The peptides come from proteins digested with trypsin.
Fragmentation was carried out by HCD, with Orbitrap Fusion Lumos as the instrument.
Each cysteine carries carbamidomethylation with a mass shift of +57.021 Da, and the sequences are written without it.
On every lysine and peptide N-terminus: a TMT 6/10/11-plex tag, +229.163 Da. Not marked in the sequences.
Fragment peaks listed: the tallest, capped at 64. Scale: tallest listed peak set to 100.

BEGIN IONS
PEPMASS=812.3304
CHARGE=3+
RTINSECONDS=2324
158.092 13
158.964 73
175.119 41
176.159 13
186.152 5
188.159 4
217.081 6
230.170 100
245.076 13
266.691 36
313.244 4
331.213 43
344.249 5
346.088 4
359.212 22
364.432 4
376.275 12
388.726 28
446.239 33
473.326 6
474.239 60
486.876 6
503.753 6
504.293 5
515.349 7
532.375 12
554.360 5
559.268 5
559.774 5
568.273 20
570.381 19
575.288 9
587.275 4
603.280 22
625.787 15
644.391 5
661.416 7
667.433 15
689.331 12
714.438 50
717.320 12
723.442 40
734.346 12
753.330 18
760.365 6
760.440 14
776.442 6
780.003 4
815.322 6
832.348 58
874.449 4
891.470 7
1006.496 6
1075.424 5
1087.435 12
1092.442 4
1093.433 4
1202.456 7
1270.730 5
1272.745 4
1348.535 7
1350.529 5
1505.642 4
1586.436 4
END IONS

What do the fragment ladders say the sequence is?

The precursor m/z of 812.3304 at charge 3+ translates to a neutral mass of 2433.969 Da.

y-ion ladder, read starting at the C-terminus, from H2O plus a proton (19.018):
y1 175.119: +156.101 = R
y2 532.375: +357.256 = K(+229.16)
y3 661.416: +129.041 = E
y4 776.442: +115.026 = D
y5 891.470: +115.028 = D
y6 1006.496: +115.026 = D
Step from the final y ion to the whole peptide (MH+): 1428.48 = an unresolved gap

The b ladder begins at 1.007 (a proton) and is read from the N-terminus:
b1 359.212: +358.205 = E with the terminal +229.16
b2 474.239: +115.027 = D
b3 603.280: +129.041 = E
b4 717.320: +114.040 = N
b5 832.348: +115.028 = D

Joining the ladders at b 832.348 and y 1006.496: 597.14 = an unresolved gap

The steps fix EDEND[597.14 Da]DDDEKR, where a mass stands for residues that they leave open.

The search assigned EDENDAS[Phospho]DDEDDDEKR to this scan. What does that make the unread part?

Gap 597.14 -> AS[Phospho]DDE (597.132)
Whole peptide: calculated 2433.970 Da, measured 2433.969.

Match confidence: secure, 99%
Peak labels:
- y1, 175.119
- y2, 532.375
- y2^2, 266.691
- y3, 661.416
- y3^2, 331.213
- y4, 776.442
- y4^2, 388.726
- y5, 891.470
- y5^2, 446.239
- y6, 1006.496
- y6^2, 503.753
- y7^2, 568.273
- y8^2, 625.787
- b1, 359.212
- b2, 474.239
- b3, 603.280
- b4, 717.320
- b5, 832.348
- y1-NH3, 158.092
- y2-NH3, 515.349
- y3-NH3, 644.391
- y5-NH3, 874.449
- y7-H2O^2, 559.268
- y11-H3PO4, 1505.642
- y11-H3PO4^2, 753.330
- b5-NH3, 815.322
- b8-H3PO4, 1087.435
- b9-H3PO4, 1202.456
- a3, 575.288
- a4, 689.331
- internal-DE-CO, 217.081
- internal-DE, 245.076
- internal-DDD, 346.088
- whole tag, 230.170
- y7-H2O^2 iso1, 559.774